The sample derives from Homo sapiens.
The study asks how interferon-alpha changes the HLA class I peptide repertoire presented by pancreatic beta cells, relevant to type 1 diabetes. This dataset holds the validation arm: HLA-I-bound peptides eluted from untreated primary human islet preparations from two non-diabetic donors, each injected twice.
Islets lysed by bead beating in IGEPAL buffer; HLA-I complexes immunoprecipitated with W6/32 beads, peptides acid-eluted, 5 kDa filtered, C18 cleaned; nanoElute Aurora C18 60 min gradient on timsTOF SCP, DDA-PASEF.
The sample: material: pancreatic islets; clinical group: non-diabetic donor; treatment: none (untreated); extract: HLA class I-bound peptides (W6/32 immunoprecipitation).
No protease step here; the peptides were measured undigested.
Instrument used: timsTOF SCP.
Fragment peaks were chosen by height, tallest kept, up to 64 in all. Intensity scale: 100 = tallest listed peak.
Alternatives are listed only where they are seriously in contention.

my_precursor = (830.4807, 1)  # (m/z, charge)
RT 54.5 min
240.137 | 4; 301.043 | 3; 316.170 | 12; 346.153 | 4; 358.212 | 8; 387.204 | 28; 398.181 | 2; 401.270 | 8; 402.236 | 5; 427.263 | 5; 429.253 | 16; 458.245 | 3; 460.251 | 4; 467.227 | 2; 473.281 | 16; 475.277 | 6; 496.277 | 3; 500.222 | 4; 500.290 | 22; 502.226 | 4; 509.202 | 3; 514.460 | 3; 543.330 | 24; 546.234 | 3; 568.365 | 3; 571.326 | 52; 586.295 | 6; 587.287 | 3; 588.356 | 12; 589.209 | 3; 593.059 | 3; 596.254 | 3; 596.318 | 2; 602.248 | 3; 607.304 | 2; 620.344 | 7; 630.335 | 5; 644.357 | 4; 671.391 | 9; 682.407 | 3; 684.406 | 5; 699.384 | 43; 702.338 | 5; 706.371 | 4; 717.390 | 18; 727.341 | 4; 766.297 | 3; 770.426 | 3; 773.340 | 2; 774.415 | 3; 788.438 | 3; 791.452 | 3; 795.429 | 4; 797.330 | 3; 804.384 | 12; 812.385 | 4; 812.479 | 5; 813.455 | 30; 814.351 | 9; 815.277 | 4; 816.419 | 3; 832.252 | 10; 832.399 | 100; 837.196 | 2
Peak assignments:
| m/z | ion |
|---|---|
| 402.24 | y4 |
| 473.28 | y5 +A |
| 620.34 | y6 +F |
| 717.39 | y7 +P |
| 358.21 | b3 +LPF |
| 429.25 | b4 +A |
| 500.29 | b5 +A |
| 571.33 | b6 +A |
| 699.38 | b7 +Q |
| 543.33 | a6 |
| 671.39 | a7 |
| 812.48 | p-18 |
| 813.46 | p-17 |
| 316.17 | internal-PFA |
| 387.20 | internal-PFAA |
| 458.25 | internal-PFAAA |
| 586.30 | internal-PFAAAQ |
Interpretation: LPFAAAQI (confidence 0.55); else LPFAAAGAL (confidence 0.35)
Observed mass: 829.473 Da